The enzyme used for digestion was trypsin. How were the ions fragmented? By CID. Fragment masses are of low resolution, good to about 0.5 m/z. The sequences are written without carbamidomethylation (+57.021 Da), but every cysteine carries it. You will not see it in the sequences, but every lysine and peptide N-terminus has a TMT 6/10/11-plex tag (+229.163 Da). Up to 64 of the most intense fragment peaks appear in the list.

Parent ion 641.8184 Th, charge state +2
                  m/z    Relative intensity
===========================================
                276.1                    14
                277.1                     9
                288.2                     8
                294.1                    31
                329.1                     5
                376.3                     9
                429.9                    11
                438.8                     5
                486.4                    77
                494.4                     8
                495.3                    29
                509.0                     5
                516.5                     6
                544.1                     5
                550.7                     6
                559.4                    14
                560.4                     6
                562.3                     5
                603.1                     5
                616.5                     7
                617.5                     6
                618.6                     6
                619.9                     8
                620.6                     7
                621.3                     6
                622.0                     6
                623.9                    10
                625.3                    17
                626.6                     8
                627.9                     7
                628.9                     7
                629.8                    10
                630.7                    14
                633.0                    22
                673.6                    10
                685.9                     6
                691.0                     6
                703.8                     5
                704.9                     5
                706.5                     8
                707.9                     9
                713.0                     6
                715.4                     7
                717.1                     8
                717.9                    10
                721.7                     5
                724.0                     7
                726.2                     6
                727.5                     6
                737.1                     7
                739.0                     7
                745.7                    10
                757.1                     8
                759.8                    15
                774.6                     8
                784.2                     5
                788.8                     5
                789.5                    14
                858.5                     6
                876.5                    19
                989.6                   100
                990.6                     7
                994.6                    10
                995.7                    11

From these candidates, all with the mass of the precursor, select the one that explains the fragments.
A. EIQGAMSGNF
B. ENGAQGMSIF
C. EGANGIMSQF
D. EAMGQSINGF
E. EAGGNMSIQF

E. The counts of b and y ions that match are 1 for A, 0 for B, 3 for C, 2 for D and 9 for E.

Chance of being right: 99%
Labelled peaks:
y2-H2O 276.1
y2 294.1
y4 494.4
y5 625.3
parent-H2O++ 633.0
b6 789.5
b7-H2O 858.5
b7 876.5
b8 989.6
b8 M+1 990.6